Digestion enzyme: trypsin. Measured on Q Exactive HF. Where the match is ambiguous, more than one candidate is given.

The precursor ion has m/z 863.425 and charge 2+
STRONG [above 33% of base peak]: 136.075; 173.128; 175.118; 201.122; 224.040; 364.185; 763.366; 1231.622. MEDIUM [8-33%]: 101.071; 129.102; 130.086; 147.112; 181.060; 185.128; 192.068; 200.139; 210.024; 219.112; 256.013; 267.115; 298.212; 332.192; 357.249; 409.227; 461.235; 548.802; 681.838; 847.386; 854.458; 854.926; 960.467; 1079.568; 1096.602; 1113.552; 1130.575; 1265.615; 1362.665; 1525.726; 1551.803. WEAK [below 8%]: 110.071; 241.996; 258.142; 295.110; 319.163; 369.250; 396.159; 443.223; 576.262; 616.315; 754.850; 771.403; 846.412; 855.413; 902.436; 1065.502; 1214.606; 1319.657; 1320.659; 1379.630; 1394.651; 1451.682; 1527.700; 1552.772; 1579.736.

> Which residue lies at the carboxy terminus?
Lysine (K)

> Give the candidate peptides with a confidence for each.
1. TVYMTGLIRDDEGQK	secure, 99%

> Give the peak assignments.
imm(Q) at 101.071, y1-H2O at 129.102, y1-NH3 at 130.086, imm(Y) at 136.075, y1 at 147.112, a2 at 173.128, b2 at 201.122, y2-NH3 at 258.142, internal YM-CO at 267.115, internal YM at 295.110, y3 at 332.192, b3 at 364.185, internal YMT at 396.159, y4-H2O at 443.223, y4 at 461.235, y5 at 576.262, y11^2 at 616.315, y12^2 at 681.838, y13-NH3^2 at 754.850, y13^2 at 763.366, y7 at 847.386, y8 at 960.467, y10-NH3 at 1113.552, y10 at 1130.575, y11-NH3 at 1214.606, y11 at 1231.622, b11 at 1265.615, y12 at 1362.665, b12 at 1394.651, b13 at 1451.682, y13 at 1525.726, b14 at 1579.736
Probable co-eluting peptide: LAIAMEPGTYIRPHR [z=2] - y1 at 175.118, b2 at 185.128, b3 at 298.212, b4 at 369.250, y3 at 409.227, y9 at 1096.602